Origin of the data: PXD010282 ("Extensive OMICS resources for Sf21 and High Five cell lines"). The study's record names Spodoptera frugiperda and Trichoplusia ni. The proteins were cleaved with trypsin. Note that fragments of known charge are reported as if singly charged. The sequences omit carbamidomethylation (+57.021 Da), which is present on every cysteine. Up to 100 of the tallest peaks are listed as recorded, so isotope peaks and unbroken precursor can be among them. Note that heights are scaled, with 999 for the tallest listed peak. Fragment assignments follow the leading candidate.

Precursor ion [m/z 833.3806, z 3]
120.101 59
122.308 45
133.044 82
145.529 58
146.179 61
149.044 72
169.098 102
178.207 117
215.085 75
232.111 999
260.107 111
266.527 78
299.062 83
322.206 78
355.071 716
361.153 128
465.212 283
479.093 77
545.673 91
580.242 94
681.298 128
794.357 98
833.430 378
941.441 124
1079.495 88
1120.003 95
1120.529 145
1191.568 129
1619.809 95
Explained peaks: 465.212 y4 | 580.242 y5 | 681.298 y6 | 794.357 y7 | 941.441 y8 | 1191.568 y10 | 1619.809 y14 | 1120.003 y20(2+) | 260.107 b2 | 361.153 b3 | 133.044 a1 | 232.111 a2
Sequence: CVTSDQTSTNNVLHFLTN[Deamidated]GTCK
Confidence in the match: fairly high
PTMs: deamidation on N18; Elemental formula: C102H164N30O39S2; Matched intensity: 50%; Bonds covered: 9 of 21; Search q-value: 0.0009; Source protein: DNA-directed RNA polymerase subunit beta (LOC113494851, A0A7E5VLE3); Residues: 211-232; Residues whose order the peaks leave open: C1-V2, S4-S8, T9-V12, L13-H14, G19-K22